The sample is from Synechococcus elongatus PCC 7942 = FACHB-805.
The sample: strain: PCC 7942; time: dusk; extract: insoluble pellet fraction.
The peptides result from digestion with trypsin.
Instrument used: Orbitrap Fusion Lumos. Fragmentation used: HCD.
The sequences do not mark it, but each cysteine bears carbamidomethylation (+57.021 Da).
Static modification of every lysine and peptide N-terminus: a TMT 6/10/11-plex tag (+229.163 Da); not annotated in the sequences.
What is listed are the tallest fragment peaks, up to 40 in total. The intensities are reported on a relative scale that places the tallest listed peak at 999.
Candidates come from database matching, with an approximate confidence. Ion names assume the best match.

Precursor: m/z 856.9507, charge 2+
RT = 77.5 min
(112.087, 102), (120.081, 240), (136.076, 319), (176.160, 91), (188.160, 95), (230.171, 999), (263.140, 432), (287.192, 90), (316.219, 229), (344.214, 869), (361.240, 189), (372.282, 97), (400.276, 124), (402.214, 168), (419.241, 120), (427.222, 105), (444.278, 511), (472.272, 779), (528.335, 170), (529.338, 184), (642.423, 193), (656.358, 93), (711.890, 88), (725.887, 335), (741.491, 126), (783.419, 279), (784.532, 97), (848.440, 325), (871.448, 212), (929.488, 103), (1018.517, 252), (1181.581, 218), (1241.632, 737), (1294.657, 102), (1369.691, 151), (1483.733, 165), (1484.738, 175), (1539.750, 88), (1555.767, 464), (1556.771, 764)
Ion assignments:
112.087	R-NH3 immonium
120.081	F immonium
136.076	Y immonium
230.171	intact tag
263.140	y2+
316.219	a1+
344.214	b1+
402.214	y3-NH3+
419.241	y3+
444.278	a2+
472.272	b2+
656.358	b4+
725.887	b10++
848.440	precursor-NH3++
871.448	b6+
929.488	y7+
1018.517	b7+
1181.581	b8+
1241.632	y10+
1294.657	b9+
1369.691	y11+
Rank 1: NQPSQSFYIRPF - secure
PTMs: only the fixed ones; Precursor mass error: -1.0 ppm; Matched intensity: 67%; Source protein: Branched-chain-amino-acid aminotransferase (ilvE, Q31PG0); Species: Synechococcus elongatus